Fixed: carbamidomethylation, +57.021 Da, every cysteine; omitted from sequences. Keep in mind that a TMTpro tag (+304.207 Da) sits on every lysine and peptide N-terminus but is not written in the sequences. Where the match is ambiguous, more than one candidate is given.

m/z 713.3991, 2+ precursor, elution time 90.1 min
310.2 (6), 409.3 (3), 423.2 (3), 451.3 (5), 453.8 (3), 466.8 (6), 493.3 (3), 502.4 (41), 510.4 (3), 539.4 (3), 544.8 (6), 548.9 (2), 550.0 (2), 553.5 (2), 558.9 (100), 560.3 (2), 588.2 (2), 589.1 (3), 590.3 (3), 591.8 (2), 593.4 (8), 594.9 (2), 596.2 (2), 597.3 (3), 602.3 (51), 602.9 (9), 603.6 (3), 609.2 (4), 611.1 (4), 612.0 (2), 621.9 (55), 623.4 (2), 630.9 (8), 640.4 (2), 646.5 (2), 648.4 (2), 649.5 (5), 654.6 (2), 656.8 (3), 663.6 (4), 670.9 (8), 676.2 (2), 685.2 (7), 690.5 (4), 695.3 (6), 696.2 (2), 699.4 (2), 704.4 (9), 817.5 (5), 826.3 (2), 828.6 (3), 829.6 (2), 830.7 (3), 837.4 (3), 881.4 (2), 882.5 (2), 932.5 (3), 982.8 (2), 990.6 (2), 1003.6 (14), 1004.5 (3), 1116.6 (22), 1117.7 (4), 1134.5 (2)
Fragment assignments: 310.2: y3 +SGF, 423.2: y4 +I, 609.2: y6 +DA, 590.3: b3 +ATI, 704.4: b4 +N, 817.5: b5 +I, 1003.6: b7 +DA, 1116.6: b8 +I, 1004.5: b7 isotope, 1117.7: b8 isotope
Proposed peptide: ATINIDAISGF
How sure: probable
Theoretical neutral mass: 1424.7836 Da; Error: +0.0 ppm; Cleavages seen: 5 of 10; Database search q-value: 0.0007; Species: Homo sapiens; Neutral mass: 1424.784 Da; Specificity: one end was not made by the enzyme; Order not fixed by the main ion series: A1-I3, D6-A7, S9-F11

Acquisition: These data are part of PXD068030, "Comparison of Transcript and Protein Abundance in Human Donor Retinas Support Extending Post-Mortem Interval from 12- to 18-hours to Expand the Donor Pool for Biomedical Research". The sample is from Homo sapiens. Experimental condition: material: retina (macular punch inferior to fovea); mixed in multiplex: post-mortem interval 12 h and 18 h, 7 donors; fraction: high pH fraction 26% acetonitrile. Enzymatic digestion was performed using trypsin. The instrument was Orbitrap Eclipse, and the fragmentation method was CID. Fragment m/z values are accurate only to about 0.5.